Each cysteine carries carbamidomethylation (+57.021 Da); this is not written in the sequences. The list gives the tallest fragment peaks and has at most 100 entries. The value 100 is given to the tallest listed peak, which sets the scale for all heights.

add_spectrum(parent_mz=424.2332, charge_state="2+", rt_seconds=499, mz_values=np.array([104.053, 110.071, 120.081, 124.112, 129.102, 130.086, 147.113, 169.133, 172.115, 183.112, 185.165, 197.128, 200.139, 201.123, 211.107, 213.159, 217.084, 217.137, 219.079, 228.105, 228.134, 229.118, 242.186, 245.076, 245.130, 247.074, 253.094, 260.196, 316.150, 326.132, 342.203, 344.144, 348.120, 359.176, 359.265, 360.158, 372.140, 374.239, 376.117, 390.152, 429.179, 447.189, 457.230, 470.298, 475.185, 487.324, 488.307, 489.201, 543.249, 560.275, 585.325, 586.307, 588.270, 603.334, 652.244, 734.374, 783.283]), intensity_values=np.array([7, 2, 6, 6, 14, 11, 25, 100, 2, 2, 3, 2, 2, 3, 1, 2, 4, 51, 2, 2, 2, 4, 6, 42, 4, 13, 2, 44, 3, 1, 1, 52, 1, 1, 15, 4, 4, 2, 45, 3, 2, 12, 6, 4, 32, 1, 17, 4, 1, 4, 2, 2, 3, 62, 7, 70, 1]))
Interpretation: LMDEVIK (near certain, 99%)
Mods: none | Chemical formula: C37H66N8O12S | Mass error: -0.3 ppm | Explained intensity: 77% | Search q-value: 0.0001
Marked peaks: 104.05 (Imm-M); 129.10 (y1-H2O); 130.09 (y1-NH3); 147.11 (y1); 185.17 (int VI-CO); 201.12 (int EV-CO); 211.11 (int EV-H2O); 213.16 (int VI); 217.08 (int DE-CO); 217.14 (a2); 219.08 (int MD-CO); 229.12 (int EV); 242.19 (y2-H2O); 245.08 (int DE); 245.13 (b2); 247.07 (int MD); 260.20 (y2); 326.13 (int DEV-H2O); 342.20 (int EVI); 344.14 (int DEV); 359.18 (y6-NH3(2+)); 359.27 (y3); 360.16 (b3); 376.12 (int MDE); 457.23 (int DEVI); 470.30 (y4-H2O); 475.19 (int MDEV); 488.31 (y4); 489.20 (b4); 560.28 (a5); 585.33 (y5-H2O); 586.31 (y5-NH3); 588.27 (b5); 603.33 (y5); 734.37 (y6)

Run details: Enzyme: trypsin. Acquisition instrument: Orbitrap Fusion Lumos.